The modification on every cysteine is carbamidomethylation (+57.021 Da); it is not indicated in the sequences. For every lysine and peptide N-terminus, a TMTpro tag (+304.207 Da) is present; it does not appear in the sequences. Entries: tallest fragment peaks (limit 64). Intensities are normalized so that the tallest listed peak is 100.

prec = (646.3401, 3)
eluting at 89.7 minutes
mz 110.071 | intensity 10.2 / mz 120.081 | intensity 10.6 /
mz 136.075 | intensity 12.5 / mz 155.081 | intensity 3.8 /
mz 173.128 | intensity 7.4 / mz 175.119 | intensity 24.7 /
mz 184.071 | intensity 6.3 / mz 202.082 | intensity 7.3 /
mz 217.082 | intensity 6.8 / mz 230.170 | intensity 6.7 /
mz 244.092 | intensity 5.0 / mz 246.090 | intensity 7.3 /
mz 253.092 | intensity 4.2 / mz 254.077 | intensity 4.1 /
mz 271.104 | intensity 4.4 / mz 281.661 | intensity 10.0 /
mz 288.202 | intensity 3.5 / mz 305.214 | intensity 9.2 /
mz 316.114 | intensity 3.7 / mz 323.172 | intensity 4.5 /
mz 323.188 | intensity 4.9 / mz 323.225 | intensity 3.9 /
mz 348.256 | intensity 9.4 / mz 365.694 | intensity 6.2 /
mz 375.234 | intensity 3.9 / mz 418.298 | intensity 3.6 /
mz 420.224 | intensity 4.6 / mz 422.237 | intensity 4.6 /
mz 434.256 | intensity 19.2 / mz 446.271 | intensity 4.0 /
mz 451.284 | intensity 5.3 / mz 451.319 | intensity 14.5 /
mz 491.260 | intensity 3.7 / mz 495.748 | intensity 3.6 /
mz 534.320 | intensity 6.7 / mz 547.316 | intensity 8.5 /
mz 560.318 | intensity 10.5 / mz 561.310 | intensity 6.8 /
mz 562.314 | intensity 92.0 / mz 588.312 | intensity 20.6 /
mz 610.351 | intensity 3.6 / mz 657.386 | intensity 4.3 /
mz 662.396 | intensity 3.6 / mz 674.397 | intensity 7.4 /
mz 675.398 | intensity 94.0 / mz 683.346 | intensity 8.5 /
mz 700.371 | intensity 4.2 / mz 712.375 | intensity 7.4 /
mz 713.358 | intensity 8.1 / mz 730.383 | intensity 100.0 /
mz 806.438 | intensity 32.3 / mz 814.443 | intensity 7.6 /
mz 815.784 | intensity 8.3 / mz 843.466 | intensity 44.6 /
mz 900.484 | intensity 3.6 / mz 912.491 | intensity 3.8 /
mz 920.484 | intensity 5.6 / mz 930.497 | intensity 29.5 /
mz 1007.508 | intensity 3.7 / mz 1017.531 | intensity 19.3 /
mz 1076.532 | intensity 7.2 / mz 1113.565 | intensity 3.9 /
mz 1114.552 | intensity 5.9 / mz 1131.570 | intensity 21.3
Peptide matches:
- EQLMNSSLGS[Dehydrated]GTASLR (prob. 85%)
- something unlisted (prob. 15%)
Chemical formula: C74[13C]7H138N22[15N]2O28S
Calculated mass: 1936.0009 Da
Explained intensity: 72%
Cleavages seen: 13 of 15
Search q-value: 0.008
Source protein: Disks large homolog 4 (Dlg4, P31016)
Protein positions: 409-424
Observed mass: 1935.998 Da
Fragment ions: y1 (175.119); GS[Dehydrated]G internal (184.071); NS internal (202.082); MN internal (246.090); y2 (288.202); intact tag (305.214); y8++ (365.694); y3 (375.234); y9++ (422.237); b1 (434.256); y4 (446.271); a2 (534.320); y5 (547.316); b2 (562.314); b3-H2O (657.386); b3 (675.398); y8-H2O (712.375); y8-NH3 (713.358); y8 (730.383); b4 (806.438); y9 (843.466); y10-H2O (912.491); b5 (920.484); y10 (930.497); b6 (1007.508); y11 (1017.531); b7-H2O (1076.532); y12-H2O (1113.565); y12-NH3 (1114.552); y12 (1131.570)

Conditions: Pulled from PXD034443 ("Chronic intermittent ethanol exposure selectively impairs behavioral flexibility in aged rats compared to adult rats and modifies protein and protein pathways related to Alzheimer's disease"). The biological source of the sample is Rattus norvegicus. The proteins had been digested by trypsin. The mass spectrometer was Q Exactive HF.